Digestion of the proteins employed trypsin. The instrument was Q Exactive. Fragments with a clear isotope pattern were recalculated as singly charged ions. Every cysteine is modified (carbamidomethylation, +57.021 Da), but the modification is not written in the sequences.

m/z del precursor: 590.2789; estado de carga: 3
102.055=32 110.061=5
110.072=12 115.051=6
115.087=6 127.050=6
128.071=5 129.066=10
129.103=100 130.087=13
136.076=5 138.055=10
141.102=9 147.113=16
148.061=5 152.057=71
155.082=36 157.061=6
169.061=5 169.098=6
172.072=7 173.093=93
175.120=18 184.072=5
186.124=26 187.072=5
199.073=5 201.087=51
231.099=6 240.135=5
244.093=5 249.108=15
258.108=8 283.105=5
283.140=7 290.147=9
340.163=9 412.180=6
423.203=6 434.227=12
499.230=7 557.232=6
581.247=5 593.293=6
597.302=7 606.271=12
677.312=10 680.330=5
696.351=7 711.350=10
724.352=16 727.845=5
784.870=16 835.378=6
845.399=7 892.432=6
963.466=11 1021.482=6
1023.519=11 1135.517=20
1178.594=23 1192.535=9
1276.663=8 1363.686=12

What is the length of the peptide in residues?
Length: 21 residues.

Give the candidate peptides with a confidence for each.
AEGGGGGGRPGAPAAGDGKTE
Reliability: very strong, 99%
Other possibilities: -

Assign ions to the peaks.
102.06 (Imm-E), 148.06 (y1), 172.07 (GGG internal), 173.09 (a2), 201.09 (b2), 231.10 (y2-H2O), 240.14 (APA internal), 244.09 (EGG internal), 249.11 (y2), 258.11 (b3), 412.18 (PAAGD internal), 423.20 (y9²⁺), 434.23 (y4), 606.27 (y6), 677.31 (y7), 727.85 (y17²⁺), 784.87 (y19²⁺), 835.38 (b11-H2O), 845.40 (y9), 1021.48 (b13)

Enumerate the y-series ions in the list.
y1, y2, y4, y6, y7, y9, y17 and y19.

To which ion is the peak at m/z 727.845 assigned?
The ion y17²⁺ gives the peak at m/z 727.845; it corresponds to the last 17 residues (GGGGRPGAPAAGDGKTE), charge 2+.

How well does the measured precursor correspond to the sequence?
Computed m/z 590.2785, giving +0.7 ppm error.